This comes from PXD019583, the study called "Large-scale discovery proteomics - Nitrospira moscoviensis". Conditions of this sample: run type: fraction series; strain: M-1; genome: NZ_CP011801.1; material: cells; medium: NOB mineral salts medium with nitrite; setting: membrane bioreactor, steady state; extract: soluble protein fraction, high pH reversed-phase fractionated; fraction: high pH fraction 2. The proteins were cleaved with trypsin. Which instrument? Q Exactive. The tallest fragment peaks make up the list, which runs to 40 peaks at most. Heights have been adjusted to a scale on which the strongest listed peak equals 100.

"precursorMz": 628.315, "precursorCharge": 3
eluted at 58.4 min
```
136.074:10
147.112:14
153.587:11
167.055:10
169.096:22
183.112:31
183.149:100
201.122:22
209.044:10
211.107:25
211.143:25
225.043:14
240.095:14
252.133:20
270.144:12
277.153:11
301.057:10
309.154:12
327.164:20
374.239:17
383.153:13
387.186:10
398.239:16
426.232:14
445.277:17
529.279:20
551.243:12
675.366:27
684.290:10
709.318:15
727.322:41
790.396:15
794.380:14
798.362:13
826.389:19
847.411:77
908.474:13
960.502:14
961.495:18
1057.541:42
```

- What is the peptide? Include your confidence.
  EVGDPATGVPIGN(deam)TEANLK
How sure: 99%
Alternative assignments: nothing close

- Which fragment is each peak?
  147.11 = y1, 169.10 = int(PA), 183.15 = int(PI-CO), 201.12 = a2, 211.11 = b2-H2O, 211.14 = int(PI), 252.13 = int(PAT-H2O), 270.14 = int(PAT), 327.16 = int(PATG), 374.24 = y3, 383.15 = b4-H2O, 387.19 = y7-NH3++, 426.23 = int(PATGV), 445.28 = y4, 529.28 = y10++, 551.24 = b6-H2O, 675.37 = y6, 709.32 = b8-H2O, 727.32 = b8, 790.40 = y7, 826.39 = b9, 847.41 = y8, 960.50 = y9, 1057.54 = y10

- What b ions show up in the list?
  b8 and b9.